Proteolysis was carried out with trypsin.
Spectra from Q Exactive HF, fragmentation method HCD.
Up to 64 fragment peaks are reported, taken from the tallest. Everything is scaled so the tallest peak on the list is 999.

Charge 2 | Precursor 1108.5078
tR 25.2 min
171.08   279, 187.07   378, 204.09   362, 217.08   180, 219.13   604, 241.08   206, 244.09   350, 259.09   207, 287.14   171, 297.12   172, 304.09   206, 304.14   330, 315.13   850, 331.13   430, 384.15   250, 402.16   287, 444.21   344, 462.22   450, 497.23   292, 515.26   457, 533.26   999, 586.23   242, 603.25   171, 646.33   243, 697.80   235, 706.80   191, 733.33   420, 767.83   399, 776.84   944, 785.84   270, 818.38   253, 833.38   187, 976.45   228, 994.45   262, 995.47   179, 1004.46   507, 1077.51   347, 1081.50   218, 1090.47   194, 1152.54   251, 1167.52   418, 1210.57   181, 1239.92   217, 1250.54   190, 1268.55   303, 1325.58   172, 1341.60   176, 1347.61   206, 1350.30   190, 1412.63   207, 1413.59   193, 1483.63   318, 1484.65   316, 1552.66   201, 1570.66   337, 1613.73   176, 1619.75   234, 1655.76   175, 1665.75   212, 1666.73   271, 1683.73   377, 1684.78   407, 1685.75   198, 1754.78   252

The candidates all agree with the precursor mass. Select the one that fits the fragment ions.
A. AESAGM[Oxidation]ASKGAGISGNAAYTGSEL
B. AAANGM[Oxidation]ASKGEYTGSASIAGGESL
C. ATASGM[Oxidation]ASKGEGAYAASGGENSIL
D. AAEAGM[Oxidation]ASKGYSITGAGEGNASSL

B
Series b and y, matched ions: 0 for A, 19 for B, 2 for C and 2 for D.

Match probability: 0.99
Matched peaks:
187.07: internal GE
217.08: internal ES
219.13: y2
315.13: internal AGGE
444.21: y5-H2O
462.22: y5
515.26: y6-H2O
533.26: y6
586.23: b7-NH3
603.25: b7
646.33: y7
697.80: b15-H2O++
706.80: b15++
733.33: b16-H2O++
776.84: b17-H2O++
785.84: b17++
818.38: b9
833.38: b18-H2O++
976.45: a11
1004.46: b11
1167.52: b12
1250.54: b13-H2O
1268.55: b13
1325.58: b14
1341.60: y14
1412.63: b15
1483.63: b16
1552.66: b17-H2O
1570.66: b17
1613.73: y17
1619.75: b18-CH4SO
1655.76: a18
1665.75: b18-H2O
1666.73: b18-NH3
1683.73: b18
1684.78: y18
1754.78: b19